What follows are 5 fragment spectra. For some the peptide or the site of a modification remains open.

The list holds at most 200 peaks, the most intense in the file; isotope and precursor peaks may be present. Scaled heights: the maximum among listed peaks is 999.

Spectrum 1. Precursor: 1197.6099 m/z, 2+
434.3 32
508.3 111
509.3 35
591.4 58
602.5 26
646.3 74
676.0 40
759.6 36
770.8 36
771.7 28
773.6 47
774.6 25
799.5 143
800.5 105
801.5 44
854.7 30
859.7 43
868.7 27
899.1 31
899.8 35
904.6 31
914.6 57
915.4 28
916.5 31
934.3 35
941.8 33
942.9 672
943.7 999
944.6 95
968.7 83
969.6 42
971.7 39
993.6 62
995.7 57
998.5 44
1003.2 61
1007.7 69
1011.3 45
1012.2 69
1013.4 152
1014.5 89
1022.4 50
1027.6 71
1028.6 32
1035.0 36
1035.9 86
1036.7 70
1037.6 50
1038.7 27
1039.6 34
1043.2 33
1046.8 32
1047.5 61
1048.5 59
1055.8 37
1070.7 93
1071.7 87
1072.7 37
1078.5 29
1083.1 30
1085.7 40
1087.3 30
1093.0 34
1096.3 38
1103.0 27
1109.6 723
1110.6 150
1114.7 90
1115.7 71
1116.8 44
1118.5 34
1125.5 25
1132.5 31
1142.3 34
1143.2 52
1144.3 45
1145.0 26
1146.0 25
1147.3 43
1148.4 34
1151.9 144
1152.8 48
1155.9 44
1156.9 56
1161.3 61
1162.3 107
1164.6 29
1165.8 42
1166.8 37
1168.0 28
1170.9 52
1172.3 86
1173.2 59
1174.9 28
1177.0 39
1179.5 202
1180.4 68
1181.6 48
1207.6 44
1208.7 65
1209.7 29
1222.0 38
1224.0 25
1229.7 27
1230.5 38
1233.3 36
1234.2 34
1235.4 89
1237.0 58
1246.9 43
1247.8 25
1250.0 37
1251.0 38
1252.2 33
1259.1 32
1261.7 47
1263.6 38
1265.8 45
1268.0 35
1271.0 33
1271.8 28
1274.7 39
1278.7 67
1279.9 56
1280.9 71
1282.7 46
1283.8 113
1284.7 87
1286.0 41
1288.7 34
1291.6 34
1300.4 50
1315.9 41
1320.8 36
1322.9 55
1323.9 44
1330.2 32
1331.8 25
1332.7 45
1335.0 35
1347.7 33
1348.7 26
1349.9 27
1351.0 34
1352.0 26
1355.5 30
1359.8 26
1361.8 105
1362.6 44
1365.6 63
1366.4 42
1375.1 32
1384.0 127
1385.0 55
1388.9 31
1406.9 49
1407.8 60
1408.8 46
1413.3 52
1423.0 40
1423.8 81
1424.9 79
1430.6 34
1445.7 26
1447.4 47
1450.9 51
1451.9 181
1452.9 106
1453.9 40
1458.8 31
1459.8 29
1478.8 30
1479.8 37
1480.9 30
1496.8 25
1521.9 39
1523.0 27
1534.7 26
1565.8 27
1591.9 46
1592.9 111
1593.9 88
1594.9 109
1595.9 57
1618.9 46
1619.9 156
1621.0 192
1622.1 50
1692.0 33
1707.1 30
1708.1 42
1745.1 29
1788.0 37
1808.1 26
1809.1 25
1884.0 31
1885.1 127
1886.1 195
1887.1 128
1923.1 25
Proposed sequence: WLATLTDANGAAHGVDAGSLQPAR picked at isotope +2, probability 90%
PTMs: none; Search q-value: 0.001; Order not shown by the fragments: W1-D7, A8-G10, A17-A23
Peak annotations: 799.5 y8 | 914.6 y9 | 915.4 y9 iso1 | 968.7 b9-H2O | 1013.4 y10 | 1014.5 y10 iso1 | 1070.7 y11 | 1109.6 b23²⁺ | 1114.7 b11 | 1115.7 b11 iso1 | 1207.6 y12 | 1278.7 y13 | 1279.9 y13 iso1 | 1331.8 y14-H2O | 1349.9 y14 | 1361.8 b14-H2O | 1478.8 b15 | 1591.9 y17

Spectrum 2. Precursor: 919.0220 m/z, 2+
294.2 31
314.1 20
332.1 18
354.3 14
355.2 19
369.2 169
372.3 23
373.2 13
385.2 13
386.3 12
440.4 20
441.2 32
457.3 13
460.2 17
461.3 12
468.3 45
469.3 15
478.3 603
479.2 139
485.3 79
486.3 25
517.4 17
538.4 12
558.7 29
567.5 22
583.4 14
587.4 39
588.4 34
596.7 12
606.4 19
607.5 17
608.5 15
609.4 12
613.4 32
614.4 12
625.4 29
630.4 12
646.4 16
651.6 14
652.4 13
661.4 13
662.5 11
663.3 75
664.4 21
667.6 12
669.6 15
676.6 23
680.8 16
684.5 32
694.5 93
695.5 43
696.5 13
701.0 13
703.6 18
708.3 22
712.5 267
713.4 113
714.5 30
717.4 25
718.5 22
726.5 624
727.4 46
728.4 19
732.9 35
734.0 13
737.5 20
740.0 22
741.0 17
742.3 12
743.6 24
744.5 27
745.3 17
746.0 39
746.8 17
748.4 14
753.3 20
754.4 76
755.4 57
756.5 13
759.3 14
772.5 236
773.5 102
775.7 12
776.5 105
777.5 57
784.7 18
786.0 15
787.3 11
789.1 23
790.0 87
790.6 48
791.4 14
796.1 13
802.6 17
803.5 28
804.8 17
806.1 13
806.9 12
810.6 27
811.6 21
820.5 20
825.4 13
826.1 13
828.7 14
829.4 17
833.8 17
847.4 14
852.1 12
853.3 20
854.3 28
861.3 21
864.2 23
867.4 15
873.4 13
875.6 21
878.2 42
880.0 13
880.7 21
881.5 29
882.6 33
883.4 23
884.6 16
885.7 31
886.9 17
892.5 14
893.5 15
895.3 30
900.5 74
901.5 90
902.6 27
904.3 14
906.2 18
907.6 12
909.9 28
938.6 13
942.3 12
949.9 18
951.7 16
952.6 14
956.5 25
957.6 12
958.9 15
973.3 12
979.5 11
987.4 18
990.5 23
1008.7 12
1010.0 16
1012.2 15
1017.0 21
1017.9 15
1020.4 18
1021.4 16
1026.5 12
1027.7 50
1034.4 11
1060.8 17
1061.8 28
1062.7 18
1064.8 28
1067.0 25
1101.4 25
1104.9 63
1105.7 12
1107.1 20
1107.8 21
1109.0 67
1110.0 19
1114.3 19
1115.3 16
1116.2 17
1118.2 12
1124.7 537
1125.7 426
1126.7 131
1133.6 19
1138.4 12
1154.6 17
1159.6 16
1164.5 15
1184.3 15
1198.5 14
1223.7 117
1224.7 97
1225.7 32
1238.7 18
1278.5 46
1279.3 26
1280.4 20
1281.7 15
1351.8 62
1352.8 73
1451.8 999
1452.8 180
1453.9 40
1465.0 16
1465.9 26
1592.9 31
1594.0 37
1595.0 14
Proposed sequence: SGINIKVPAAGSAANIQPK picked at isotope +1, probability 95%
PTMs: none; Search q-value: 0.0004; Order not shown by the fragments: S1-I3, N4-K6, A10-Q17, P18-K19
Peak annotations: 478.3 y10²⁺ | 613.4 b6 | 614.4 b6 iso1 | 684.5 a7 | 694.5 b7-H2O | 712.5 b7 | 713.4 b7 iso1 | 790.0 y16²⁺ | 810.6 y8-H2O | 880.7 b9 | 956.5 y10 | 957.6 y10 iso1 | 1027.7 y11 | 1124.7 y12 | 1125.7 y12 iso1 | 1223.7 y13 | 1224.7 y13 iso1 | 1592.9 b17 | 1594.0 b17 iso1

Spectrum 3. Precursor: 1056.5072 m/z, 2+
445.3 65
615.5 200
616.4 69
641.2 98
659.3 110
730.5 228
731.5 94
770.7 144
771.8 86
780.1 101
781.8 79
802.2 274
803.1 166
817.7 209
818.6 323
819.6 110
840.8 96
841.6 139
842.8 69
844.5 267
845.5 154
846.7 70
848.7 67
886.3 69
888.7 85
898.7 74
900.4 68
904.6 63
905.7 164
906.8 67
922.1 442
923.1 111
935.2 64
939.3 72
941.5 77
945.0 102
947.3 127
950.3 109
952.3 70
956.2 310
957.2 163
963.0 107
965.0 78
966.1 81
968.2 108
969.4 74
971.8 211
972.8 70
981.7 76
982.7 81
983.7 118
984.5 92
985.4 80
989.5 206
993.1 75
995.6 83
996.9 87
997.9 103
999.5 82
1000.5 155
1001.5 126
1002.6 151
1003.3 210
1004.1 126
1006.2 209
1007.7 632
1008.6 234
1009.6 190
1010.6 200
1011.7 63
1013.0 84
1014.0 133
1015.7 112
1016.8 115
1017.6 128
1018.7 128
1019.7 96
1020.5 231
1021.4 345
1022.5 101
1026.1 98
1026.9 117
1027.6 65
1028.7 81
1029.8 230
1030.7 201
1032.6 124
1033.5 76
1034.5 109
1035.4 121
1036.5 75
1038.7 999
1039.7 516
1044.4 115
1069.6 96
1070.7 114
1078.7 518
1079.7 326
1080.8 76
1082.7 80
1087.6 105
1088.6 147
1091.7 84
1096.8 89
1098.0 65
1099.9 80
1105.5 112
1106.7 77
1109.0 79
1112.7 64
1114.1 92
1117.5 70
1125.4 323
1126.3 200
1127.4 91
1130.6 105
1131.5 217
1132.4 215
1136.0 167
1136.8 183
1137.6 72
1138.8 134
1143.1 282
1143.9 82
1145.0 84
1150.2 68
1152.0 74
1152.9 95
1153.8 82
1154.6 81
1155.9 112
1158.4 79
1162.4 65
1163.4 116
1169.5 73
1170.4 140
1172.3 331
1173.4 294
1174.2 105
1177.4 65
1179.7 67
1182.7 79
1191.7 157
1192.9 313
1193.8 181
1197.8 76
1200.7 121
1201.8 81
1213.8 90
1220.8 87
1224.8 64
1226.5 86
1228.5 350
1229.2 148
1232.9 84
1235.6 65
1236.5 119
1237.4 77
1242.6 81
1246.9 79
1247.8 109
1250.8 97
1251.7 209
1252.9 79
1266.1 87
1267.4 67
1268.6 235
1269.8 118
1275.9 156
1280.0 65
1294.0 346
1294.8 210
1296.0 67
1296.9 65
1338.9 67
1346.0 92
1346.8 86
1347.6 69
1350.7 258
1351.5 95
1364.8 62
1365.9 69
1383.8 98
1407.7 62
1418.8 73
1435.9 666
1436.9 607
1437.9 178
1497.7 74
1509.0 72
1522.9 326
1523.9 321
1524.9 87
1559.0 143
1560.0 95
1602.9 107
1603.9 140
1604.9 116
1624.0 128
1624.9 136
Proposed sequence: SNTWTSPFLAYNN[+0.9840]GLGGGVR, probability 95%
PTMs: deamidation on N13; Precursor mass error: -3.5 ppm; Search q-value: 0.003; Order not shown by the fragments: S1-N2, T3-W4, G14-L15, G16-R20
Peak annotations: 445.3 y5 | 615.5 y7 | 616.4 y7 iso1 | 659.3 b6-H2O | 730.5 y8 | 731.5 y8 iso1 | 844.5 y9 | 845.5 y9 iso1 | 904.6 b8-NH3 | 956.2 y18²⁺ | 1007.7 y10 | 1008.6 y10 iso1 | 1017.6 b9-NH3 | 1078.7 y11 | 1079.7 y11 iso1 | 1087.6 b10-H2O | 1088.6 b10-NH3 | 1191.7 y12 | 1251.7 b11-NH3 | 1252.9 b11-NH3 iso1 | 1338.9 y13 | 1364.8 b12-H2O | 1418.8 y14-NH3 | 1435.9 y14 | 1436.9 y14 iso1 | 1497.7 b13 | 1522.9 y15 | 1523.9 y15 iso1 | 1624.0 y16 | 1624.9 y16 iso1

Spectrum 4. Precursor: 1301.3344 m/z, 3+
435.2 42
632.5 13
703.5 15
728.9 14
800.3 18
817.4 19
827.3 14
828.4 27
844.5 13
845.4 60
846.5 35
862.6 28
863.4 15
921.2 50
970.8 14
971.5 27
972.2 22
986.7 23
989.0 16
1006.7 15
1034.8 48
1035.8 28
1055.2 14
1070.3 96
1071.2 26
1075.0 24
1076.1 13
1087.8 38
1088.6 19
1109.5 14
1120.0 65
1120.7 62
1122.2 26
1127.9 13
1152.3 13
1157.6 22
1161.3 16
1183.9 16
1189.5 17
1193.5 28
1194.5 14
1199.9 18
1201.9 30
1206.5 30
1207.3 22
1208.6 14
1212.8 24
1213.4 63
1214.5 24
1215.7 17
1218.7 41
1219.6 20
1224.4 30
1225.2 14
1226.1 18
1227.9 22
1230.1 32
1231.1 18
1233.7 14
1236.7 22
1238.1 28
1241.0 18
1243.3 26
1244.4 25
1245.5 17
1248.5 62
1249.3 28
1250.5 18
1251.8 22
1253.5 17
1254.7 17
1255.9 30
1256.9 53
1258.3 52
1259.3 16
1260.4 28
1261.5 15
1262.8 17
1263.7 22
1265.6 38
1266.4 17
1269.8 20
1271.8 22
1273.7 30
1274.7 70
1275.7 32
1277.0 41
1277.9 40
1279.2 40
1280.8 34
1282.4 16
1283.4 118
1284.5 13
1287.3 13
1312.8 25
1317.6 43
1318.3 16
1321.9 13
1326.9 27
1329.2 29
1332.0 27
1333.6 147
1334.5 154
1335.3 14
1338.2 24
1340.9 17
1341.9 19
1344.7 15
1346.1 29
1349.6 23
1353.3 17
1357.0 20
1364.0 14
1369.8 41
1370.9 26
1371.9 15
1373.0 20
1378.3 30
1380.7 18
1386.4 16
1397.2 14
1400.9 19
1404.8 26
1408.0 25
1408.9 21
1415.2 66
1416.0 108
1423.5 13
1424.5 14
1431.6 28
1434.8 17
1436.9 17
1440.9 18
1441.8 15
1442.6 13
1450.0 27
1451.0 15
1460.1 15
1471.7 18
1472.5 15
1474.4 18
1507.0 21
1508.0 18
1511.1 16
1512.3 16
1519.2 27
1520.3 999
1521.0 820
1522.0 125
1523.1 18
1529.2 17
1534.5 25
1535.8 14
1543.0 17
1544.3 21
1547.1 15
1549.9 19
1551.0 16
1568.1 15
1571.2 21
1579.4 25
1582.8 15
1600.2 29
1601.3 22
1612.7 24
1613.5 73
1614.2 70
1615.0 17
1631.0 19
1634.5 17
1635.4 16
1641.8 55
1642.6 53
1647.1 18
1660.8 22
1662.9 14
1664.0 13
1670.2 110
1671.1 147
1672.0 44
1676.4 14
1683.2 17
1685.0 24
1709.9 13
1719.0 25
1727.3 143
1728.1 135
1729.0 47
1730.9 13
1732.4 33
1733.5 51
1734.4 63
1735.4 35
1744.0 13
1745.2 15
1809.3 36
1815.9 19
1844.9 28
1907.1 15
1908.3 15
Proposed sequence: VNAYN[+0.9840]GGWPLYGLAWVAGAVRDEAGGPATGLLAVTGAER picked at isotope +1, probability 75% / VNAYNGGWPLYGLAWVAGAVRDEAGGPATGLLAVTGAER picked at isotope +2, probability 10%
Peak annotations (first sequence): 1070.3 y23²⁺ | 1087.8 y11 | 1088.6 y11 iso1 | 1212.8 y25²⁺ | 1236.7 b11 | 1312.8 y14 | 1333.6 y28²⁺ | 1369.8 y15 | 1370.9 y15 iso1 | 1520.3 y31²⁺ | 1670.2 y34²⁺ | 1727.3 y35²⁺

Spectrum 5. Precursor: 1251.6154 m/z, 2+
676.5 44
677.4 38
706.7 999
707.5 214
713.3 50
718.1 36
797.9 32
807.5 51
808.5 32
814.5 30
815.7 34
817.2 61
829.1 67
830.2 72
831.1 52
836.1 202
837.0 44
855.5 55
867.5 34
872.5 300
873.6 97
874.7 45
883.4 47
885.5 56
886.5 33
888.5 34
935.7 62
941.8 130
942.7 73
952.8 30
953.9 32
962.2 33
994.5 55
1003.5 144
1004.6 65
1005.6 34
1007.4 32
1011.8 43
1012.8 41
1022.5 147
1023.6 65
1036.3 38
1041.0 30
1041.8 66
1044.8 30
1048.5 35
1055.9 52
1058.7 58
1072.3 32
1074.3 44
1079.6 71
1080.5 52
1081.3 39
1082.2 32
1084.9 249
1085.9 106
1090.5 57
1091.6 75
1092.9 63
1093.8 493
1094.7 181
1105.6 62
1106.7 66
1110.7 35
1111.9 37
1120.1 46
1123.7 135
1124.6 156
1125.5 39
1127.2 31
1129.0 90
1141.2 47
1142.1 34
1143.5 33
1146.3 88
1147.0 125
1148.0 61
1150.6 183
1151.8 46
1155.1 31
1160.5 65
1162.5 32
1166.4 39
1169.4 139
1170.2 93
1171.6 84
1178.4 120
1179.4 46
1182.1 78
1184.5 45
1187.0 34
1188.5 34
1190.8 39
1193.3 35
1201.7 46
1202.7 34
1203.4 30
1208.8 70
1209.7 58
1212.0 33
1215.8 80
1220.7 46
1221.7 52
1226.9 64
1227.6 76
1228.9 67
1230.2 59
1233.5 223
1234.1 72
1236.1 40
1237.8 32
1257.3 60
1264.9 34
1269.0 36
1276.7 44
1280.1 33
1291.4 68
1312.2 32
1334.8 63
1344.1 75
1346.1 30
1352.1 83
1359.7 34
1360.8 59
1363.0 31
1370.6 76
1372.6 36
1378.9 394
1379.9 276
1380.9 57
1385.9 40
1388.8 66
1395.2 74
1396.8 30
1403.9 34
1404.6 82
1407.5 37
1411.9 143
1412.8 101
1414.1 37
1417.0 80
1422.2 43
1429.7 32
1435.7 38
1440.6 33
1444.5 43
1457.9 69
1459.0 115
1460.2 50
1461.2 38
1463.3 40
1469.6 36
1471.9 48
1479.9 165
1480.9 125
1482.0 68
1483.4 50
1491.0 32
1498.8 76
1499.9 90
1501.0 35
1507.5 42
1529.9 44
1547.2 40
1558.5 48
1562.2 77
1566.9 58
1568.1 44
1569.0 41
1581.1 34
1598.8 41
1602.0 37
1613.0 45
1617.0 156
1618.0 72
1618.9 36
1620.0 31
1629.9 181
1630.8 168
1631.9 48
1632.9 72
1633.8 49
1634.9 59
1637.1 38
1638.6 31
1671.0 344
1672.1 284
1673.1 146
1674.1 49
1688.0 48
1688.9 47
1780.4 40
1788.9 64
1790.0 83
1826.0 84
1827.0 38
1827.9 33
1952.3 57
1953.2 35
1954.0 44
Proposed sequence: MALPHYTAHTPMFMPVGTQGSVK picked at isotope +1, probability 99%
PTMs: none; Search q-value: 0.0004; Order not shown by the fragments: M1-L3, P4-T7, P15-V16, G17-V22
Peak annotations: 676.5 y7 | 814.5 b7 | 867.5 b8-H2O | 872.5 y9 | 873.6 y9 iso1 | 885.5 b8 | 886.5 b8 iso1 | 1003.5 y10 | 1022.5 b9 | 1023.6 b9 iso1 | 1093.8 y20²⁺ | 1105.6 b10-H2O | 1123.7 b10 | 1150.6 y11 | 1151.8 y11 iso1 | 1178.4 b22²⁺ | 1220.7 b11 | 1378.9 y13 | 1379.9 y13 iso1 | 1479.9 y14 | 1498.8 b13 | 1617.0 y15 | 1618.0 y15 iso1 | 1629.9 b14 | 1630.8 b14 iso1 | 1671.0 y16-NH3 | 1672.1 y16-NH3 iso1 | 1688.0 y16 | 1688.9 y16 iso1 | 1826.0 b16 | 1827.0 b16 iso1

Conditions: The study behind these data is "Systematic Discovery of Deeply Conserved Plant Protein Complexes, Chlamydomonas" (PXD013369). The sample is from Chlamydomonas reinhardtii. Sample conditions: run type: fraction series; strain: UTEX 2337 (cell wall-less); material: whole cells; extract: nuclear extract (CelLytic PN kit); method: size exclusion fractionation (BioSep-SEC-s4000), Orbitrap Fusion; fraction: 27. The sample was digested using trypsin. Fragments were measured at unit resolution, so match them within 0.5 m/z.